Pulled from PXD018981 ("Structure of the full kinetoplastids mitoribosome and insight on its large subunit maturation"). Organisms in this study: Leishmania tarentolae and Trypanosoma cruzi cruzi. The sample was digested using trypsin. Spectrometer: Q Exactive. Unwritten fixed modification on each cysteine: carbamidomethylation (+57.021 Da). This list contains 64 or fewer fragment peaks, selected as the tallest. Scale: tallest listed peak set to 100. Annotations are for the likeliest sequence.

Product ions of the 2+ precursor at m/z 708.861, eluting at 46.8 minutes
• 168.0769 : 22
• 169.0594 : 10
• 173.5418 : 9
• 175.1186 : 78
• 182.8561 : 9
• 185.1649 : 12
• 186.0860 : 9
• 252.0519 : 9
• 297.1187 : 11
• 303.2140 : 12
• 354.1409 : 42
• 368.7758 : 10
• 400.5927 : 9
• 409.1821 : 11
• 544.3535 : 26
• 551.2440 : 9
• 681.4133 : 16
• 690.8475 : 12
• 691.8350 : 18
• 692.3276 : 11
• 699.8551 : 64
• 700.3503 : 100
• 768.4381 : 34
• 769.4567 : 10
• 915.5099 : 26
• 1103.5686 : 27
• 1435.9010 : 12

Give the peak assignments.
y1 = 175.12, y2 = 303.21, y4 = 544.35, y5 = 681.41, y6 = 768.44, y7 = 915.51, y9 = 1103.57, b2 = 186.09, b2-H2O = 168.08, b2-NH3 = 169.06, b3-NH3 = 297.12, b4-NH3 = 354.14, parent-H2O²⁺ = 699.86, parent-NH3²⁺ = 700.35

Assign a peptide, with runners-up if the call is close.
QGQGMFSHQLKR
Confidence in the match: 99%

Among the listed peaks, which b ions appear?
b2.

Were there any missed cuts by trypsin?
1, after K11.

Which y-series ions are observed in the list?
y1, y2, y4, y5, y6, y7 and y9.